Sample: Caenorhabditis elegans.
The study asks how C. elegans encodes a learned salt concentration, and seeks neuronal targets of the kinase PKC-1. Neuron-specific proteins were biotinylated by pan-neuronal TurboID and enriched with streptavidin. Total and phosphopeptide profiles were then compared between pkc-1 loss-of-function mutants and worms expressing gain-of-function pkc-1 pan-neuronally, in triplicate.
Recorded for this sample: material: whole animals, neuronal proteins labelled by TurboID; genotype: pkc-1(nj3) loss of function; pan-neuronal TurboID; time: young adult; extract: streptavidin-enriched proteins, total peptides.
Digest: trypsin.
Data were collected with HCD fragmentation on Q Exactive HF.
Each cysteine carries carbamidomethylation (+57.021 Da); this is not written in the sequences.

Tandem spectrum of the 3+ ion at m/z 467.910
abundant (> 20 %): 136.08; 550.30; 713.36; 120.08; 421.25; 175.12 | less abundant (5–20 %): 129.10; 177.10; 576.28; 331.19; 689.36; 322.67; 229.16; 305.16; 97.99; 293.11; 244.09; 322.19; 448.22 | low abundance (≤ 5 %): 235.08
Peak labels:
Imm-Y	136.08
y4+	550.30
y5+	713.36
Imm-F	120.08
y3+	421.25
y1+	175.12
a2+	177.10
b5+	576.28
b6+	689.36
y2-NH3+	305.16
int(YE)	293.11
int(DQ)	244.09
y2+	322.19
b4+	448.22
Matches:
#1 GFKDQIYEVFR (almost certain)
Formula: C66H96N16O18
Calculated mass: 1400.7089 Da
Cleavages seen: 7 of 10
Precursor neutral mass: 1400.708 Da